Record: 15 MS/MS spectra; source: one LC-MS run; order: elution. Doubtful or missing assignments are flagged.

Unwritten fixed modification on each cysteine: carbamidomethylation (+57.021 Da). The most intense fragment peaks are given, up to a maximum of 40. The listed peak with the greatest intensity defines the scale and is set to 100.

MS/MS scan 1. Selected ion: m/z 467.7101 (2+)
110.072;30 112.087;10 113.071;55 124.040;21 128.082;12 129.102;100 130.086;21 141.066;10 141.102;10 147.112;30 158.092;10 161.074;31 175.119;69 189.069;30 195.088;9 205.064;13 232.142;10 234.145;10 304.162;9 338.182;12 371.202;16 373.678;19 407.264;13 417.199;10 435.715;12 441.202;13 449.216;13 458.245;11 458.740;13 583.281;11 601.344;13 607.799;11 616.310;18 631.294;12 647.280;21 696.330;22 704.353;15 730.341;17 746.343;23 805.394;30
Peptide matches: {"GMVEM[Oxidation]HSK": "fairly high"}
Error: +0.9 ppm
Order taken from the database: G1-M2, E4-M5
What each peak is:
| m/z | ion |
|---|---|
| 110.072 | immonium H |
| 129.102 | y1-H2O |
| 130.086 | y1-NH3 |
| 147.112 | y1 |
| 161.074 | a2 |
| 189.069 | b2 |
| 234.145 | y2 |
| 371.202 | y3 |
| 373.678 | y6++ |
| 583.281 | y5-CH4SO |
| 647.280 | y5 |
| 746.343 | y6 |

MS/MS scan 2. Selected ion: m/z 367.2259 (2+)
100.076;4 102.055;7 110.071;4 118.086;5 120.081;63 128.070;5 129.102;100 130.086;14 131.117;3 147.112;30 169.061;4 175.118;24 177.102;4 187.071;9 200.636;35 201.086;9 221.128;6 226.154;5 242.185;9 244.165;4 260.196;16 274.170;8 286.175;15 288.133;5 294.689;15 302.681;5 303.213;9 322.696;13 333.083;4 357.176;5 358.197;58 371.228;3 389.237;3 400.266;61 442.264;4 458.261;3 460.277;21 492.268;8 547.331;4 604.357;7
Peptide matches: {"TALTSLK": "very low"}
What each peak is:
| m/z | ion |
|---|---|
| 129.102 | y1-H2O |
| 130.086 | y1-NH3 |
| 147.112 | y1 |
| 242.185 | y2-H2O |
| 260.196 | y2 |
| 286.175 | b3 |

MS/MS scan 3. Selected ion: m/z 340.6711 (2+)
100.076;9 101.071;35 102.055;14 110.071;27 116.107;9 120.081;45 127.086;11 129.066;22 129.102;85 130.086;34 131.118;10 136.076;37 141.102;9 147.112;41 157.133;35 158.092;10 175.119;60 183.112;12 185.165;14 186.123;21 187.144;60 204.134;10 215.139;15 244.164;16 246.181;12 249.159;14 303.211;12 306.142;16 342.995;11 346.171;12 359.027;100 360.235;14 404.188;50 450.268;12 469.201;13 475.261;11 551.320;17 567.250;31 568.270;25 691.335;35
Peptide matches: not identified

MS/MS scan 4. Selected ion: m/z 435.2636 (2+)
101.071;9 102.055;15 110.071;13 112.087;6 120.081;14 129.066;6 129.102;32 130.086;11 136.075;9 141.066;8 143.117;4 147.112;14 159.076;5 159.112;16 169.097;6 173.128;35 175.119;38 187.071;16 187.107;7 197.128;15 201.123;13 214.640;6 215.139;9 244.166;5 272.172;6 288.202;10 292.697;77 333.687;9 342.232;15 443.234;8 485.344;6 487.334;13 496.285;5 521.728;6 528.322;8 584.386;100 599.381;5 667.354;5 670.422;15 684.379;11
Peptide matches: {"ADVPAIKR": "medium"}
What each peak is:
| m/z | ion |
|---|---|
| 112.087 | immonium R-NH3 |
| 159.076 | a2 |
| 169.097 | int. PA |
| 175.119 | y1 |
| 187.071 | b2 |
| 197.128 | int. VP |
| 292.697 | y5++ |
| 342.232 | y6++ |
| 487.334 | y4 |
| 584.386 | y5 |

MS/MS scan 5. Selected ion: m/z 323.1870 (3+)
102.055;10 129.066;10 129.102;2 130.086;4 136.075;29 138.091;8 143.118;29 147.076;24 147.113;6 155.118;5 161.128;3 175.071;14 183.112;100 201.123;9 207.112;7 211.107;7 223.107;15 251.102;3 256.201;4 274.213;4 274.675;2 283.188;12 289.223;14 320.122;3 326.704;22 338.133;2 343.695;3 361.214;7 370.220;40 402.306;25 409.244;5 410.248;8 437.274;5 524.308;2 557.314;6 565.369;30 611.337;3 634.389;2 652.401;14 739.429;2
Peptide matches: no reliable match

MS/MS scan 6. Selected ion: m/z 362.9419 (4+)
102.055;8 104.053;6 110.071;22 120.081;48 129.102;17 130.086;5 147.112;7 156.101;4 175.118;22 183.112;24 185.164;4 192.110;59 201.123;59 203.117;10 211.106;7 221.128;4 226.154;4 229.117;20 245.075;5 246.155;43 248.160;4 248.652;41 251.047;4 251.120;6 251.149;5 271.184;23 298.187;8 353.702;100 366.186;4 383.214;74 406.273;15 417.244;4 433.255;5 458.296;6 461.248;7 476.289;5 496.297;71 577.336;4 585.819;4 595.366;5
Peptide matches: {"FMDEDPKKPLTK": "fairly high"}
Error: +0.3 ppm
Order taken from the database: F1-M2, D3-D5, P6-K8, P9-L10
What each peak is:
| m/z | ion |
|---|---|
| 102.055 | immonium E |
| 104.053 | immonium M |
| 120.081 | immonium F |
| 129.102 | y1-H2O |
| 130.086 | y1-NH3 |
| 147.112 | y1 |
| 248.160 | y2 |
| 251.120 | a2 |
| 271.184 | y7+++ |
| 406.273 | y7++ |
| 458.296 | y4 |
| 585.819 | y10++ |

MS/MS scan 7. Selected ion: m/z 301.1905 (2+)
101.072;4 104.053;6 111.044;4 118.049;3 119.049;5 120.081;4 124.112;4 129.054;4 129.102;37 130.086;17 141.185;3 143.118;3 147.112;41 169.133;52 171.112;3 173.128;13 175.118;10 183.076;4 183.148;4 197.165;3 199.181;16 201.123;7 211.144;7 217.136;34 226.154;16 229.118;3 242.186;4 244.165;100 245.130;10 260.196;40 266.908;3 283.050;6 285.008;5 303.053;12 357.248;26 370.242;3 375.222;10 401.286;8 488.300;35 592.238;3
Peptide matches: unidentified

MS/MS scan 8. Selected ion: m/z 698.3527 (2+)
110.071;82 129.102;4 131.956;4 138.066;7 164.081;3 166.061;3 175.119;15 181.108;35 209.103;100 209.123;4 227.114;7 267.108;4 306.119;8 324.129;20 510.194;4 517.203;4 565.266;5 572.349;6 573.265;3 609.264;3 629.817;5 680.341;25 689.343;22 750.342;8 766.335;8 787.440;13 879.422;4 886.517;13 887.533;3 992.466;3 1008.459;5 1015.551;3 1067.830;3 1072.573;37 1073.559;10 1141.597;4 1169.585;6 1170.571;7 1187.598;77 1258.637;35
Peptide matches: unknown

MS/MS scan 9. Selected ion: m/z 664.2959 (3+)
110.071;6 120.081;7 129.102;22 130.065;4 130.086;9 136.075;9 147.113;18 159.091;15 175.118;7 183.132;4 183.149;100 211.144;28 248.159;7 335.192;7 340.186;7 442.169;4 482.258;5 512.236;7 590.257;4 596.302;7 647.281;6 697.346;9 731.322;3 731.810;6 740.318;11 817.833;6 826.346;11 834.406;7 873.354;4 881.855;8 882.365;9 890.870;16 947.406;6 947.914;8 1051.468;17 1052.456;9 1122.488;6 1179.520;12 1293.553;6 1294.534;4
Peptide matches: no peptide assigned

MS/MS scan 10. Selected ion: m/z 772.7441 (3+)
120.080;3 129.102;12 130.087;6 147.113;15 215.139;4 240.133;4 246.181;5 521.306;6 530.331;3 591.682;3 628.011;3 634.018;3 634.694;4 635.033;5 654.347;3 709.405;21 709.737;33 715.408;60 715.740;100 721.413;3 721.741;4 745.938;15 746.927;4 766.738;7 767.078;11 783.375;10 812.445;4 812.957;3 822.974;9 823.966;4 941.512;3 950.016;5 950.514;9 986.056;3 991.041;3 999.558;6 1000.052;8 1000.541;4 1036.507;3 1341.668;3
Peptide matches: no reliable match

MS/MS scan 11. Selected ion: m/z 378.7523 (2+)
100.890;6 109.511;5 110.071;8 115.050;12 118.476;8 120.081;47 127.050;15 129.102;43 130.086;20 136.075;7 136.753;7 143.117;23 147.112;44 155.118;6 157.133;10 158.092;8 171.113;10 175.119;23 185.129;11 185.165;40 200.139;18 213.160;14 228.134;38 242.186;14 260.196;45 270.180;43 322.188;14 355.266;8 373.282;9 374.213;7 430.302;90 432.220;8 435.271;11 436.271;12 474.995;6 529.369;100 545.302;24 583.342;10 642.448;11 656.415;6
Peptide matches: {"GGIVGILK": "high"}
Error: -0.6 ppm
Order taken from the database: none
What each peak is:
| m/z | ion |
|---|---|
| 115.050 | b2 |
| 129.102 | y1-H2O |
| 130.086 | y1-NH3 |
| 143.117 | int. GI-CO |
| 147.112 | y1 |
| 171.113 | int. GI |
| 185.165 | int. IV-CO |
| 200.139 | a3 |
| 213.160 | int. IV |
| 228.134 | b3 |
| 242.186 | y2-H2O |
| 260.196 | y2 |
| 270.180 | int. GIV |
| 373.282 | y3 |
| 430.302 | y4 |
| 529.369 | y5 |
| 642.448 | y6 |

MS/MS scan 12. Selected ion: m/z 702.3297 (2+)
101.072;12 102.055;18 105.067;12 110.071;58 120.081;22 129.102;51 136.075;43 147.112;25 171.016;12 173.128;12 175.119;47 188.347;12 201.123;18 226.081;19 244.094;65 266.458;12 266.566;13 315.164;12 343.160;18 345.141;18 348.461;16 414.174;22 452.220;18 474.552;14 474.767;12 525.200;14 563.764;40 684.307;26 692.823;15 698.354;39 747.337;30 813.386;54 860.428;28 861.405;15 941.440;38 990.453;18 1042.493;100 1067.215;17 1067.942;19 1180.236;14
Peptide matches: no peptide assigned

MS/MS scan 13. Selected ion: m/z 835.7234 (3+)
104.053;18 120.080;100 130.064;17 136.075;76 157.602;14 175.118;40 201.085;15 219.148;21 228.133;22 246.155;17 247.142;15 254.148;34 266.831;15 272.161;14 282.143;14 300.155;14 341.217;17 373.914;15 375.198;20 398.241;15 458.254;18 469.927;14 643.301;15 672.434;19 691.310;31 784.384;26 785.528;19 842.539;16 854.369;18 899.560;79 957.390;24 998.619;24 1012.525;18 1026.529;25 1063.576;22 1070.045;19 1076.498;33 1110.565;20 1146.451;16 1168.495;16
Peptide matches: {"EAVQWGLVAGVYSGM[Oxidation]SYGMQEAR": "fairly high"}
Error: +0.8 ppm
Order taken from the database: E1-A2, Q4-L7, V8-V11, Y12-S16, G18-Q20
What each peak is:
| m/z | ion |
|---|---|
| 104.053 | immonium M |
| 136.075 | immonium Y |
| 175.118 | y1 |
| 201.085 | b2 |
| 228.133 | int. VAG |
| 246.155 | y2 |
| 272.161 | a3 |
| 282.143 | b3-H2O |
| 300.155 | b3 |
| 341.217 | int. GLVA |
| 375.198 | y3 |
| 691.310 | y6 |
| 784.384 | b7 |
| 854.369 | y7 |
| 1110.565 | b11 |
| 1168.495 | y11-CH4SO |

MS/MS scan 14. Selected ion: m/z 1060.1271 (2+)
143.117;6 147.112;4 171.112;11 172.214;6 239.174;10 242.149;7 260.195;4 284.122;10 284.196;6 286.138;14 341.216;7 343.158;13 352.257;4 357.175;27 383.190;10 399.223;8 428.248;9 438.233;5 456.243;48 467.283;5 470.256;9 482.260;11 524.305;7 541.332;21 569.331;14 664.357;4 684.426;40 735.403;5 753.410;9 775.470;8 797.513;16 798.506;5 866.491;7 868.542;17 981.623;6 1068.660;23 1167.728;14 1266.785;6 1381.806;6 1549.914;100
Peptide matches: no peptide assigned

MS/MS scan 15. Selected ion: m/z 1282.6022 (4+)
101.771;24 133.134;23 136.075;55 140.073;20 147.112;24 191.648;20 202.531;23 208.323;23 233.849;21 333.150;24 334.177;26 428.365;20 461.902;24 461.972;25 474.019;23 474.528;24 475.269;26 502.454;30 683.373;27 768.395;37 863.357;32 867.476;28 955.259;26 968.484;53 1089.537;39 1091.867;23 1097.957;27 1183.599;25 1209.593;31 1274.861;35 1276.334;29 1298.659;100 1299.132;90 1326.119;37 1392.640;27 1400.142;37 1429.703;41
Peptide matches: no reliable match

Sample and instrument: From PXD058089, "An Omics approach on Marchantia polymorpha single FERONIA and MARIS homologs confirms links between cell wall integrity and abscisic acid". Species: Marchantia polymorpha. The sample: run type: fraction series; material: thallus with rhizoids; pooled conditions: Tak-1, Tak-2, Mpfer-1, Mpmri-1; extract: strong cation exchange fractionation; fraction: SCX fraction 8. Digest: trypsin. The peptide ions were fragmented by HCD; the mass spectrometer was Q Exactive Plus.